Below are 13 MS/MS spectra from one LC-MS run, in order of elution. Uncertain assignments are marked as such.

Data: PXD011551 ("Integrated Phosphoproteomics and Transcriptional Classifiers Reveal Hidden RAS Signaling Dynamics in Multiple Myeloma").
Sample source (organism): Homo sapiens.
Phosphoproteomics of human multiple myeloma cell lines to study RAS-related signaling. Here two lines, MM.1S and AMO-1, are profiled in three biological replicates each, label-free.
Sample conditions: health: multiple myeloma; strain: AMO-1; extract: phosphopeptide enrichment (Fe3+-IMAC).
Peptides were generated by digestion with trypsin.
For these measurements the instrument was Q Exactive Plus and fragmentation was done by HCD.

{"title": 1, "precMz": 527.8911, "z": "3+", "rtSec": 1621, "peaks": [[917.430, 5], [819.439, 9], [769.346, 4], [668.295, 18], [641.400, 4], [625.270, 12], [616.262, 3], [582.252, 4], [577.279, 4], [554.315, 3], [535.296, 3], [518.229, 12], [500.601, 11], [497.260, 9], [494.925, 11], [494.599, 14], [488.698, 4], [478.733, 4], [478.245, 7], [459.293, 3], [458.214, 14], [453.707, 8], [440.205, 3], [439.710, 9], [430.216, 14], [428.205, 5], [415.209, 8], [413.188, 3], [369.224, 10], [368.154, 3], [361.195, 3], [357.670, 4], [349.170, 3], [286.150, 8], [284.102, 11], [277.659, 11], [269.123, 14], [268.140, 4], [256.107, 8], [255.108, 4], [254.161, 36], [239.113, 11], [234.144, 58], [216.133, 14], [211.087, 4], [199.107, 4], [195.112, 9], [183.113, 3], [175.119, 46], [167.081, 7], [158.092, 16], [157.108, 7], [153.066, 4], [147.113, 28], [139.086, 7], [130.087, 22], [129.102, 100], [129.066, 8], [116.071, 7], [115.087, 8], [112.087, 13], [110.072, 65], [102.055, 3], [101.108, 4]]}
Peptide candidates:
* RPS(+79.97)TEDTHEVDSK picked at isotope +1 - tentative
* RPST(+79.97)EDTHEVDSK picked at isotope +1 - speculative
* RPSTEDT(+79.97)HEVDSK picked at isotope +1 - speculative
Too few site-determining ions to place the modification firmly.
Neutral mass: 1580.651 Da (M+1 peak)
Identified fragments under the best match:
* 101.108 = imm K
* 102.055 = imm E
* 110.072 = imm H
* 112.087 = imm R-NH3
* 129.102 = y1-H2O
* 130.087 = y1-NH3
* 147.113 = y1
* 211.087 = b3++
* 216.133 = y2-H2O
* 234.144 = y2
* 254.161 = b2
* 349.170 = y3
* 357.670 = y6++
* 368.154 = int(THE)
* 453.707 = b8-H3PO4++
* 518.229 = b9-H3PO4++
* 577.279 = y5
* 625.270 = b11-H3PO4++
* 668.295 = b6-H3PO4
* 769.346 = b7-H3PO4

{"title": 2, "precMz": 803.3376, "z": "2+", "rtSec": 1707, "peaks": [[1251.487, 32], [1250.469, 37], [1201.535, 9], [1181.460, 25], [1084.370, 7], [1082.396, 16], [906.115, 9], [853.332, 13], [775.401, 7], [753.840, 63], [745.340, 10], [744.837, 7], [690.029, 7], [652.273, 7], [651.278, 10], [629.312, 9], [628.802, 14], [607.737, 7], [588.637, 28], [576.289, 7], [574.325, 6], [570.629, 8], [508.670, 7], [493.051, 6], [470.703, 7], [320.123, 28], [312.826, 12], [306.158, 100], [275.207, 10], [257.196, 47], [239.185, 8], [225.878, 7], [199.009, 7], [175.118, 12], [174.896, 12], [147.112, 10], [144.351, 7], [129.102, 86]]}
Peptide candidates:
* KKS(+79.97)VGGDSDTEDMR picked at isotope +1 - firm
Mods: phosphorylation on S3 | Elemental formula: C59H102N19O29PS | Monoisotopic mass: 1603.6549 Da | Share of listed intensity explained: 43% | Neutral mass: 1604.661 Da (M+1 peak) | Residues whose order the peaks leave open: G5-D7, S8-D9, T10-D12
Identified fragments:
* 175.118 = y1
* 239.185 = b2-H2O
* 257.196 = b2
* 306.158 = y2
* 651.278 = y5
* 753.840 = p-H3PO4++
* 853.332 = y7
* 1082.396 = y10
* 1181.460 = y11
* 1201.535 = b12-H3PO4

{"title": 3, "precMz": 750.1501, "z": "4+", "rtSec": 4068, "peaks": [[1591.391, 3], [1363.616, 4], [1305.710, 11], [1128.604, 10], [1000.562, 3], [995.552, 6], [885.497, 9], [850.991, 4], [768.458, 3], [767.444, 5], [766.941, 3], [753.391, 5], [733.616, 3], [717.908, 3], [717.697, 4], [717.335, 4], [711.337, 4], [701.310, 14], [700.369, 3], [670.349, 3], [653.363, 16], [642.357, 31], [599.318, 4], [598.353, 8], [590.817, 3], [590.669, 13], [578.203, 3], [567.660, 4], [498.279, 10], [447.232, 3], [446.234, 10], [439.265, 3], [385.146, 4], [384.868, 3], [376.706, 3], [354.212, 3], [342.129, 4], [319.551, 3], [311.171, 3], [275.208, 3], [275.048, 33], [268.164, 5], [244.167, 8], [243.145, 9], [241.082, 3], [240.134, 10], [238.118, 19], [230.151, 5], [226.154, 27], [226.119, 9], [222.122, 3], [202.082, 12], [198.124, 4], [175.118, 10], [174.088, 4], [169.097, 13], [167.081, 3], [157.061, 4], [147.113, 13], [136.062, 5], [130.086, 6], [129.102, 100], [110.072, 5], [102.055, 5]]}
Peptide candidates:
* NSSNKPAVTTKS(+79.97)PAVKPAAAPKQPVGGGQK picked at isotope +2 - good
Mods: phosphorylation on S12 | Elemental formula: C126H216N39O43P | Monoisotopic mass: 2994.5652 Da | Share of listed intensity explained: 54% | Neutral mass: 2996.571 Da (M+2 peak) | Residues whose order the peaks leave open: N1-S2, S3-K11, P13-A14, V15-K16, P17-A20, P21-Q23, P24-V25, G26-Q29
Identified fragments:
* 129.102 = y1-H2O
* 130.086 = y1-NH3
* 147.113 = y1
* 174.088 = a2
* 202.082 = b2
* 240.134 = int(PAA)
* 268.164 = int(PAV)
* 311.171 = int(PAAA)
* 354.212 = int(PKQ)
* 385.146 = b4-H2O
* 446.234 = y5
* 498.279 = y10++
* 567.660 = y18+++
* 598.353 = int(PAVTTK)
* 599.318 = b12-H3PO4++
* 642.357 = y7
* 653.363 = y14++
* 753.391 = y8-NH3
* 766.941 = y16++
* 767.444 = y16++ isotope
* 850.991 = y18++
* 885.497 = y19-H3PO4++
* 995.552 = y10
* 1000.562 = b21-H3PO4++
* 1128.604 = b11
* 1305.710 = y14

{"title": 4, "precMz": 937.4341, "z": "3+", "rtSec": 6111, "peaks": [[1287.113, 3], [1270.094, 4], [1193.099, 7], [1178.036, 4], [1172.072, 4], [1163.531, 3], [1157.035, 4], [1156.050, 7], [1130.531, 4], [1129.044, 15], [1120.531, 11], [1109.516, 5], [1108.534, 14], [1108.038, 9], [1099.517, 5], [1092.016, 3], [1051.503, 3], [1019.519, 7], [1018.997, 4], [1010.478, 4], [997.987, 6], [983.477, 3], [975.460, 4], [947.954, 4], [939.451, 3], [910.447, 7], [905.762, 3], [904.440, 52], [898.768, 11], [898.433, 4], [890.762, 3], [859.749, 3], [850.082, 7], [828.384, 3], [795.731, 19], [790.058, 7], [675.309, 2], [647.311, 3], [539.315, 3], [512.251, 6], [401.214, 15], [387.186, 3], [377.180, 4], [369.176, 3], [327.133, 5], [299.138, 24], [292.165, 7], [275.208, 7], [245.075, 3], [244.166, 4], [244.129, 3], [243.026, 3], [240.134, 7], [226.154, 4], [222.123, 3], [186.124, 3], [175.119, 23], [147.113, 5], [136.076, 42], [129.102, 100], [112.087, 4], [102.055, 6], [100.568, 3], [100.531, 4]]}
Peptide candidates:
* YYKGYAAGAQPRPSANRENFS(+79.97)PER picked at isotope +1 - good
Mods: phosphorylation on S21 | Elemental formula: C120H178N37O40P | Monoisotopic mass: 2808.2769 Da | Share of listed intensity explained: 40% | Neutral mass: 2809.280 Da (M+1 peak) | Residues whose order the peaks leave open: A6-S21, P22-E23
Identified fragments:
* 102.055 = imm E
* 112.087 = imm R-NH3
* 136.076 = imm Y
* 175.119 = y1
* 299.138 = a2
* 327.133 = b2
* 401.214 = y3
* 512.251 = b4
* 675.309 = b5
* 904.440 = p-H3PO4+++
* 983.477 = y18-H3PO4++
* 1018.997 = y19-H3PO4++
* 1129.044 = y21-H3PO4++
* 1130.531 = y9-H3PO4
* 1156.050 = b21-H3PO4++
* 1178.036 = y21++
* 1193.099 = y22-H3PO4++

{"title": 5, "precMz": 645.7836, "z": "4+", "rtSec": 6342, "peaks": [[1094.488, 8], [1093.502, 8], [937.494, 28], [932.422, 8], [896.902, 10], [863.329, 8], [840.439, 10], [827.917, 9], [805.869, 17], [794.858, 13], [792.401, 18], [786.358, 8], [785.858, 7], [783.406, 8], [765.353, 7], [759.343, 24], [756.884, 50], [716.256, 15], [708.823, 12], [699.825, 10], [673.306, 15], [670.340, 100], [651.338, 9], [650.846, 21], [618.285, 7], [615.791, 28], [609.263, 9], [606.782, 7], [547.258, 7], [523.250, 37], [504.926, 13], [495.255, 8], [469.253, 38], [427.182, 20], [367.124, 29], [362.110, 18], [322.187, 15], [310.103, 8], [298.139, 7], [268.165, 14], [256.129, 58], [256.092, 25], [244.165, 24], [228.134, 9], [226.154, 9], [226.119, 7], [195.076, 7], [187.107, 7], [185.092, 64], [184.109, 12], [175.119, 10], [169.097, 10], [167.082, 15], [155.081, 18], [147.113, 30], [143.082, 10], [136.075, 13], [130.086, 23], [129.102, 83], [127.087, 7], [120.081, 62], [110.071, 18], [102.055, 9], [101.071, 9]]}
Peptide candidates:
* GAPPS(+79.97)PEAGFATADHSSQERETEK picked at isotope +1 - good
Mods: phosphorylation on S5 | Elemental formula: C104H160N31O44P | Monoisotopic mass: 2578.0973 Da | Share of listed intensity explained: 36% | Neutral mass: 2579.105 Da (M+1 peak) | Residues whose order the peaks leave open: G1-P3, P4-E7, G9-F10, S16-E23
Identified fragments:
* 101.071 = a2
* 102.055 = imm E
* 110.071 = imm H
* 120.081 = imm F
* 129.102 = y1-H2O
* 130.086 = y1-NH3
* 147.113 = y1
* 226.119 = b3
* 298.139 = int(PEA)
* 362.110 = int(PPS(+79.97))
* 547.258 = y9++
* 606.782 = y10-H2O++
* 615.791 = y10++
* 618.285 = b7-H3PO4
* 673.306 = y11++
* 699.825 = y12-H2O++
* 708.823 = y12++
* 716.256 = b7
* 759.343 = y13++
* 785.858 = y14-H2O++
* 786.358 = y14-NH3++
* 794.858 = y14++
* 896.902 = y16++
* 932.422 = y17++
* 1093.502 = y9

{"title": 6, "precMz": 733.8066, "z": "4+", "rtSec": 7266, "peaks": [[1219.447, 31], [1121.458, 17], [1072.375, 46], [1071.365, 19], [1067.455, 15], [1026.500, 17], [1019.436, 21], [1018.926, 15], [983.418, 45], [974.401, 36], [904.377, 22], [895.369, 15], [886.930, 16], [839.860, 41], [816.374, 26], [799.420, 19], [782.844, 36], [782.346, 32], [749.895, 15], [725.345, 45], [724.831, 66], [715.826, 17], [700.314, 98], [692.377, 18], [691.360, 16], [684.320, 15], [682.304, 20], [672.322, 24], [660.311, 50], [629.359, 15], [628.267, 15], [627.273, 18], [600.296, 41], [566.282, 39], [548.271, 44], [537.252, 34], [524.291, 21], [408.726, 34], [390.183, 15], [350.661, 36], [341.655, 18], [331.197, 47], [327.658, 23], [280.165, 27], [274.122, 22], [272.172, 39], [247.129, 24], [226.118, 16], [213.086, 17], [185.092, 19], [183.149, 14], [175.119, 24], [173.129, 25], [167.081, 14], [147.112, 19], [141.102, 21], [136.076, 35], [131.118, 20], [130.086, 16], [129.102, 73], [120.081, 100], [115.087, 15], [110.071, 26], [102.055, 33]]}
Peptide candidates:
* S(+79.97)RHSSYPAGTEDDEGMGEEPSPFRGR picked at isotope +1 - tentative
* SRHS(+79.97)SYPAGTEDDEGMGEEPSPFRGR picked at isotope +1 - speculative
* SRHSS(+79.97)YPAGTEDDEGMGEEPSPFRGR picked at isotope +1 - speculative
Too few site-determining ions to place the modification firmly.
Neutral mass: 2931.197 Da (M+1 peak)
Identified fragments under the best match:
* 102.055 = imm E
* 110.071 = imm H
* 120.081 = imm F
* 130.086 = y3+++
* 136.076 = imm Y
* 167.081 = int(PS-H2O)
* 175.119 = y1
* 185.092 = int(PS)
* 226.118 = int(PAG)
* 350.661 = b6-H3PO4++
* 408.726 = y7++
* 537.252 = b5-H3PO4
* 566.282 = y10++
* 660.311 = y12++
* 700.314 = b6-H3PO4
* 715.826 = y13-H2O++
* 724.831 = y13++
* 782.346 = y14++
* 782.844 = y14++ isotope
* 799.420 = y7-NH3
* 839.860 = y15++
* 895.369 = y16-H2O++
* 904.377 = y16++
* 974.401 = y18-H2O++
* 983.418 = y18++
* 1018.926 = y19++
* 1019.436 = y19++ isotope
* 1067.455 = y20++

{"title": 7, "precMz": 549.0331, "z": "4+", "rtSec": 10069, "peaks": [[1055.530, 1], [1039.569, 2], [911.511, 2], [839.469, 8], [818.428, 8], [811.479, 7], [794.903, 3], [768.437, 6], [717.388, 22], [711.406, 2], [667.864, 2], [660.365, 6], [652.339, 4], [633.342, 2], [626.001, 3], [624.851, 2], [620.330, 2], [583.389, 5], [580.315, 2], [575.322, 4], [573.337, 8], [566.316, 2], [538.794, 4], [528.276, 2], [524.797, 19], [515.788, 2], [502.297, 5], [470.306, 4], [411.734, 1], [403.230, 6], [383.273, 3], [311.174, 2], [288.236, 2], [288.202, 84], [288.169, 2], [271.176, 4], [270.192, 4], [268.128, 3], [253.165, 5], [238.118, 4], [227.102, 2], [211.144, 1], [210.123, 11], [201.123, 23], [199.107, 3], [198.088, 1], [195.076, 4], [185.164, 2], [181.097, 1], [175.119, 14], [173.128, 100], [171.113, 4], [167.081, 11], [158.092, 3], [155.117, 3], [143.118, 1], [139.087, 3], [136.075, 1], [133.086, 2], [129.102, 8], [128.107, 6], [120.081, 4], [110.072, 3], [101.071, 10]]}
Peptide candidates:
* TVIRLPSGSGAAS(+79.97)PTGSAVDIR picked at isotope +1 - firm
Mods: phosphorylation on S13 | Elemental formula: C89H155N28O34P | Monoisotopic mass: 2191.0998 Da | Share of listed intensity explained: 65% | Neutral mass: 2192.103 Da (M+1 peak) | Residues whose order the peaks leave open: T1-V2, I3-R4, P6-P14
Identified fragments:
* 143.118 = int(AV-CO)
* 158.092 = y1-NH3
* 171.113 = int(AV)
* 173.128 = a2
* 175.119 = y1
* 181.097 = int(PT-H2O)
* 199.107 = int(PT)
* 201.123 = b2
* 211.144 = int(LP)
* 270.192 = y2-H2O
* 271.176 = y2-NH3
* 288.202 = y2
* 383.273 = int(IRL)
* 403.230 = y3
* 470.306 = b4
* 502.297 = y4
* 528.276 = y11-H3PO4++
* 573.337 = y5
* 583.389 = b5
* 660.365 = y6
* 717.388 = y7
* 818.428 = y8

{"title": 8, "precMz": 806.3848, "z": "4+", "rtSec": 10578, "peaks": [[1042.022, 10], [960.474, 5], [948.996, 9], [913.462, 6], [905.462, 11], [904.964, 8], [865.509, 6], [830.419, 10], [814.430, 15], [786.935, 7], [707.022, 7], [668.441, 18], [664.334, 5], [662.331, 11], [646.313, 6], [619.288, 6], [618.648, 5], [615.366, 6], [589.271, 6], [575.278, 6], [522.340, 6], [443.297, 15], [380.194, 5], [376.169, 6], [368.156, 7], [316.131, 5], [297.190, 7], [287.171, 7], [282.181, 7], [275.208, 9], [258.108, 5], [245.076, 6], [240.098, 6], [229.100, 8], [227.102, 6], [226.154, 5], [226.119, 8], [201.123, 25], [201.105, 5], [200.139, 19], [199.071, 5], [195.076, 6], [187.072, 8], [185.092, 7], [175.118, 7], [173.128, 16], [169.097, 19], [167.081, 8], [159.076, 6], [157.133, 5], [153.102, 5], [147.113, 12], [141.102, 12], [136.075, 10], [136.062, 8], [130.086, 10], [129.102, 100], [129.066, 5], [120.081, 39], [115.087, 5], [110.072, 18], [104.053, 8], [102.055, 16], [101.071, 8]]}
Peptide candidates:
* AKSPMFPALGEAS(+79.97)S(+79.97)DDDLFQSAKPKPAKK picked at isotope +1 - fair
Neutral mass: 3221.510 Da (M+1 peak)
Identified fragments:
* 101.071 = imm Q
* 102.055 = imm E
* 104.053 = imm M
* 120.081 = imm F
* 129.102 = y1-H2O
* 130.086 = y1-NH3
* 147.113 = y1
* 200.139 = b2
* 240.098 = int(GEA-H2O)
* 258.108 = int(GEA)
* 275.208 = y2
* 282.181 = int(PAL)
* 287.171 = b3
* 297.190 = int(AKP)
* 316.131 = int(SPM)
* 376.169 = int(PMF)
* 380.194 = b7++
* 443.297 = y4
* 522.340 = int(PKPAK)
* 615.366 = y11++
* 662.331 = b6
* 668.441 = y6
* 786.935 = y14++
* 830.419 = b8

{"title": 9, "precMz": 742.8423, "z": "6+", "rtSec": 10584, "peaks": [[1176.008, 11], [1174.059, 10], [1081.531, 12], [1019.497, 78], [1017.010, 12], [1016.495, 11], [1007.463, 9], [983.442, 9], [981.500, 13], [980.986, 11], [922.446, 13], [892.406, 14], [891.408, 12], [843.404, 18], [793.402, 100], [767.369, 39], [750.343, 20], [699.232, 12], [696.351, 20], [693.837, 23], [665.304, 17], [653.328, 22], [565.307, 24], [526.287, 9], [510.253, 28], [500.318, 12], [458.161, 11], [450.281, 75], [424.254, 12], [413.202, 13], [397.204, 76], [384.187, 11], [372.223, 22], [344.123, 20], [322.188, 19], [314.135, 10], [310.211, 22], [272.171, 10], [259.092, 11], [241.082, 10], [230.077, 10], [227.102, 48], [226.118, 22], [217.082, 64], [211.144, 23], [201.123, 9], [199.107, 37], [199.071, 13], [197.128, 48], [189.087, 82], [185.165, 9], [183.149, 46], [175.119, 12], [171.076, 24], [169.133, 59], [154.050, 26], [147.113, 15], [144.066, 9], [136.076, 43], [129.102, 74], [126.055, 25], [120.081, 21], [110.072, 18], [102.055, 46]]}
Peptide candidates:
* SEPVINNDNPLES(+79.97)NDEKEGQEATC(+57.02)SRPQIVPEPMDFRK picked at isotope +2 - fair
Neutral mass: 4451.010 Da (M+2 peak)
Identified fragments:
* 102.055 = imm E
* 120.081 = imm F
* 129.102 = y1-H2O
* 147.113 = y1
* 169.133 = int(PV-CO)
* 183.149 = int(PL-CO)
* 189.087 = a2
* 197.128 = int(PV)
* 199.071 = b2-H2O
* 199.107 = int(EP-CO)
* 211.144 = int(PL)
* 217.082 = b2
* 226.118 = int(PQ)
* 227.102 = int(EP)
* 230.077 = int(ND)
* 310.211 = int(PVI)
* 314.135 = b3
* 397.204 = y6++
* 413.202 = b4
* 424.254 = int(PVIN)
* 450.281 = y3
* 458.161 = int(NNDN)
* 510.253 = y8++
* 526.287 = b5
* 565.307 = y4
* 653.328 = int(PVINND)
* 696.351 = y5
* 793.402 = y6
* 922.446 = y7
* 980.986 = y16++
* 983.442 = b9
* 1019.497 = y8

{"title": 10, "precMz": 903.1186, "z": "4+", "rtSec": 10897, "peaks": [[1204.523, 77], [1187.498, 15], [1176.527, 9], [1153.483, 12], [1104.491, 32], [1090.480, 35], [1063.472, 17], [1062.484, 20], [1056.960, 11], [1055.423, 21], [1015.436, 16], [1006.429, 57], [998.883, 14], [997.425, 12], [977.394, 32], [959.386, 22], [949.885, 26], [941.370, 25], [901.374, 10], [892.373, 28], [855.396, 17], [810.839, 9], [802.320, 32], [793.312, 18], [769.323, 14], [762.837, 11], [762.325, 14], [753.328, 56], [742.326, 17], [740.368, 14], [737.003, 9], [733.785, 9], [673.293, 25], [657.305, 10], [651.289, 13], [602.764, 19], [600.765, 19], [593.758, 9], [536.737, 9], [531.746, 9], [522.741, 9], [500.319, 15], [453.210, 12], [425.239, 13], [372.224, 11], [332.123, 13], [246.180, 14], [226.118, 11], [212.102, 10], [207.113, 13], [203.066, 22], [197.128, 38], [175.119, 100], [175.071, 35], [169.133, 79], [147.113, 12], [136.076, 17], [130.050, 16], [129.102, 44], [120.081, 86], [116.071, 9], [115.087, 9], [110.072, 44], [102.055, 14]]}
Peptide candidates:
* DSFDDRGPSLNPVLDYDHGS(+79.97)RSQES(+79.97)GYYDR picked at isotope +2 - tentative
* DSFDDRGPSLNPVLDYDHGSRS(+79.97)QES(+79.97)GYYDR picked at isotope +2 - tentative
Too few site-determining ions to place the modification firmly.
Neutral mass: 3608.445 Da (M+2 peak)
Identified fragments under the best match:
* 102.055 = imm E
* 110.072 = imm H
* 120.081 = imm F
* 136.076 = imm Y
* 169.133 = int(PV-CO)
* 175.071 = a2
* 175.119 = y1
* 197.128 = int(PV)
* 203.066 = b2
* 212.102 = int(NP)
* 332.123 = b3-H2O
* 425.239 = int(PVLD)
* 453.210 = y3
* 536.737 = b10-H2O++
* 593.758 = b11-H2O++
* 602.764 = b11++
* 651.289 = b12++
* 673.293 = y5
* 733.785 = y12-H3PO4++
* 793.312 = b7
* 802.320 = y13-H3PO4++
* 941.370 = y15-H3PO4++
* 959.386 = b9-H2O
* 977.394 = b9
* 998.883 = y16-H3PO4++
* 1055.423 = y17-H3PO4++
* 1062.484 = a10
* 1090.480 = b10
* 1153.483 = y19-H3PO4++
* 1176.527 = a11
* 1187.498 = b11-NH3
* 1204.523 = b11

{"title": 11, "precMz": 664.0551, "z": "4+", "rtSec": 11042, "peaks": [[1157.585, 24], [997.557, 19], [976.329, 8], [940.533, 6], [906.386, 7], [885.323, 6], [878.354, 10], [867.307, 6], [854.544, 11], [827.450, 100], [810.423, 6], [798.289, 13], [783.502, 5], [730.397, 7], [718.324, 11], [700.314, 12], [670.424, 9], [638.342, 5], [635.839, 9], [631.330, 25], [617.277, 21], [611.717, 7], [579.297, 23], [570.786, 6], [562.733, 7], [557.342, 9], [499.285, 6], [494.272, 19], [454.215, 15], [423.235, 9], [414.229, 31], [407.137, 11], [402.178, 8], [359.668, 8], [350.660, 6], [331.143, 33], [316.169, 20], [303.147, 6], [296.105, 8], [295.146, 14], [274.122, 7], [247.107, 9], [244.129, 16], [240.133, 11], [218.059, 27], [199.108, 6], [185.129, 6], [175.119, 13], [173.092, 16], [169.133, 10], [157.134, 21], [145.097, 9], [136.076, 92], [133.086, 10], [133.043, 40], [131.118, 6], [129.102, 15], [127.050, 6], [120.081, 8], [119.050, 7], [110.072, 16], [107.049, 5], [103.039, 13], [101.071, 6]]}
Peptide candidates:
* RNNS(+79.97)YTC(+57.02)YTAAIC(+57.02)GLPVHATFR picked at isotope +1 - firm
Mods: phosphorylation on S4, carbamidomethylation on C7 and carbamidomethylation on C13 | Elemental formula: C111H171N34O36PS2 | Monoisotopic mass: 2651.1774 Da | Share of listed intensity explained: 76% | Neutral mass: 2652.191 Da (M+1 peak) | Residues whose order the peaks leave open: R1-C7, Y8-A11, T20-F21
Identified fragments:
* 110.072 = imm H
* 120.081 = imm F
* 133.043 = imm C(cam)
* 136.076 = imm Y
* 145.097 = int(TA-CO)
* 157.134 = int(AI-CO)
* 173.092 = int(TA)
* 175.119 = y1
* 185.129 = int(AI)
* 218.059 = int(C(+57.02)G)
* 244.129 = int(TAA)
* 274.122 = int(IC(+57.02))
* 316.169 = y5++
* 331.143 = int(IC(+57.02)G)
* 359.668 = b6-H3PO4++
* 402.178 = int(AIC(+57.02)G)
* 414.229 = y7++
* 423.235 = y3
* 454.215 = b4-H3PO4
* 494.272 = y4
* 499.285 = y9++
* 570.786 = y10-NH3++
* 579.297 = y10++
* 611.717 = b9-H2O++
* 617.277 = b5-H3PO4
* 631.330 = y5
* 635.839 = y11++
* 718.324 = b6-H3PO4
* 730.397 = y6
* 798.289 = b6-H2O
* 810.423 = y7-NH3
* 827.450 = y7
* 878.354 = b7-H3PO4
* 940.533 = y8
* 976.329 = b7
* 997.557 = y9
* 1157.585 = y10

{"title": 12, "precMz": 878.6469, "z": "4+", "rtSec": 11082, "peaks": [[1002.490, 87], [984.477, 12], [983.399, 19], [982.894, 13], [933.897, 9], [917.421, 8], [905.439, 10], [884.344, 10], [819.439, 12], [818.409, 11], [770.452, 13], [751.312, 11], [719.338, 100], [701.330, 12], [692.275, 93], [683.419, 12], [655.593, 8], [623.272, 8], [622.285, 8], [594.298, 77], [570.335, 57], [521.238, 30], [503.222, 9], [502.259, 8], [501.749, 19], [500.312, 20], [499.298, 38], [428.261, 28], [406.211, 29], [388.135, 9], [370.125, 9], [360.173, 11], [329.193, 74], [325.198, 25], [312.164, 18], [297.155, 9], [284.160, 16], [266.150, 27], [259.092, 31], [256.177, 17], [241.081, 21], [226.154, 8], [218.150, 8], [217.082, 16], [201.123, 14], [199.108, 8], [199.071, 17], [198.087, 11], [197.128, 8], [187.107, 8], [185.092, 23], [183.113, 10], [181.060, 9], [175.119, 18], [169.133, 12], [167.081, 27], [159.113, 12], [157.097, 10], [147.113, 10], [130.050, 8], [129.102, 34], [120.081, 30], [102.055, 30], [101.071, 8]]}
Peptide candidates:
* EEEEEERPGTSPPPAPGRSAASVEN(+0.98)EPMSTSQK - speculative
* EEEEEERPGTSPPPAPGRSAASVENEPMSTSQ(+0.98)K - speculative
* EEEEEERPGTSPPPAPGRSAASVENEPMSTSQK picked at isotope +1 - speculative
Either deamidation, or the instrument picked a heavier isotope.
Neutral mass: 3510.558 Da
Identified fragments under the best match:
* 101.071 = imm Q
* 102.055 = a1
* 129.102 = y1-H2O
* 147.113 = y1
* 241.081 = b2-H2O
* 259.092 = b2
* 370.125 = b3-H2O
* 388.135 = b3
* 503.222 = y9-NH3++

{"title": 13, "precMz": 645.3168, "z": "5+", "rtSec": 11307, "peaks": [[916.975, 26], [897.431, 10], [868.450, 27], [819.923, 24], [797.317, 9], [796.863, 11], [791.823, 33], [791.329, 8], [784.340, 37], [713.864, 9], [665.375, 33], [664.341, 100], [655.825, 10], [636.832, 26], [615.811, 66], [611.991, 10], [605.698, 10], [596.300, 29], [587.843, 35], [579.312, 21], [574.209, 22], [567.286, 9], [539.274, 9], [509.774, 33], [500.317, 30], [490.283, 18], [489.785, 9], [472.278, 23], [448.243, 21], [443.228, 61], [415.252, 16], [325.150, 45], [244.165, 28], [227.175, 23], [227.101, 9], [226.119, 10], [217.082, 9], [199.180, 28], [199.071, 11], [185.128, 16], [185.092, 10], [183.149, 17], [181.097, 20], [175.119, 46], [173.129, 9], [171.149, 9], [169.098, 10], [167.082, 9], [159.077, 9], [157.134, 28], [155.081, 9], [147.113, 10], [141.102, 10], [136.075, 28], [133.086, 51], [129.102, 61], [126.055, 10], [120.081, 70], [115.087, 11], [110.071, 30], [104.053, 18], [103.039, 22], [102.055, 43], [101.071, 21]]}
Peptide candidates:
* AGSNEDPILAPSGT(+79.97)PPPTIPPDETFGGRVPR - tentative
* AGSNEDPILAPS(+79.97)GTPPPTIPPDETFGGRVPR - speculative
Too few site-determining ions to place the modification firmly.
Neutral mass: 3221.548 Da
Identified fragments under the best match:
* 101.071 = a2
* 102.055 = imm E
* 120.081 = imm F
* 175.119 = y1
* 443.228 = y12+++
* 509.774 = y9++
* 567.286 = y10++
* 574.209 = b6
* 579.312 = y16+++
* 615.811 = y11++
* 655.825 = y12-NH3++
* 664.341 = y12++
* 784.340 = b8
* 819.923 = y15++
* 868.450 = y16++
* 897.431 = b9
* 916.975 = y17++